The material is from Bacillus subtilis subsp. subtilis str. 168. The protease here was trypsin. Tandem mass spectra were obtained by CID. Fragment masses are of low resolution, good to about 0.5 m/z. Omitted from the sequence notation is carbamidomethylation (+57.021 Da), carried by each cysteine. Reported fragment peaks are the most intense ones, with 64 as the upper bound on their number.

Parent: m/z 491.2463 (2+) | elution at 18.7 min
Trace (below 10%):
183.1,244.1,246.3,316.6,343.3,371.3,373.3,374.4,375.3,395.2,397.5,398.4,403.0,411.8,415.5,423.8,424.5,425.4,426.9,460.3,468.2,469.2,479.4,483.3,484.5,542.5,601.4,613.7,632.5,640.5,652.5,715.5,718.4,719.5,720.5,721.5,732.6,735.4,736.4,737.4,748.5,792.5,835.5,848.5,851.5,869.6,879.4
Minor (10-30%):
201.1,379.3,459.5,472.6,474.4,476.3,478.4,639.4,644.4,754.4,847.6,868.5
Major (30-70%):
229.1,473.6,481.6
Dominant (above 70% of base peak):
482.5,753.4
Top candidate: LDNYTEVK
Probability correct: 99%
Alternatives: -
Monoisotopic mass: 980.4815 Da | Error: -3.5 ppm | Backbone bonds with an ion: 7 of 7 | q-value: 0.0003 | Source protein: Putative aldehyde dehydrogenase DhaS (dhaS, O34660) | Precursor neutral mass: 980.478 Da | Peptide ends: one end was not made by the enzyme | Order taken from the database: none
Identified fragments: 201.1 (a2); 229.1 (b2); 246.3 (y2); 343.3 (b3); 375.3 (y3); 476.3 (y4); 482.5 (prec-H2O^2); 639.4 (y5); 640.5 (y5 M+1); 718.4 (b6-H2O); 735.4 (y6-H2O); 736.4 (b6 or y6-NH3); 753.4 (y6); 754.4 (y6 M+1); 835.5 (b7); 868.5 (y7); 869.6 (y7 M+1)